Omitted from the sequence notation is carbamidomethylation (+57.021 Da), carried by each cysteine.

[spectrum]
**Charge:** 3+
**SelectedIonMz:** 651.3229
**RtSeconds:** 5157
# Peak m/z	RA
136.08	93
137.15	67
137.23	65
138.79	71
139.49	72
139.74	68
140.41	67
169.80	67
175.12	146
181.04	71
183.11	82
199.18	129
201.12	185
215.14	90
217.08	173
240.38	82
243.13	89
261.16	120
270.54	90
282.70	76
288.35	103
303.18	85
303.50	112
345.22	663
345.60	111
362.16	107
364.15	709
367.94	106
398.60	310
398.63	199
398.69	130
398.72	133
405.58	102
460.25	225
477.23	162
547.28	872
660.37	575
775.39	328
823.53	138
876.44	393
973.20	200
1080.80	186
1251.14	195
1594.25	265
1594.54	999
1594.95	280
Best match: TDFLIEDLETDLSDGLR
How sure: 99%
Share of listed intensity explained: 50%
Bonds covered: 10 of 16
Measured neutral mass: 1950.947 Da
Order not shown by the fragments: T1-D2, I5-E9, G15-L16
Interpreted peaks:
547.28: y5
364.15: b3
345.22: y3
660.37: y6
876.44: y8
775.39: y7
460.25: y4
201.12: internal-LS
217.08: b2
477.23: b4
175.12: y1
261.16: internal-FL
215.14: internal-IE-CO
243.13: internal-IE
183.11: internal-LS-H2O

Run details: In terms of species, the sample is from Schistosoma mansoni. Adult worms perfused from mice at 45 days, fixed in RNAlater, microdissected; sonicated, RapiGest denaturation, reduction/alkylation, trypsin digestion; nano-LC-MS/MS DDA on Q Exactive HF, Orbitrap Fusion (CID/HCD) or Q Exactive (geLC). Sample conditions: material: esophageal fragment; time: adult, 45 days after mouse infection. The digest was prepared with trypsin.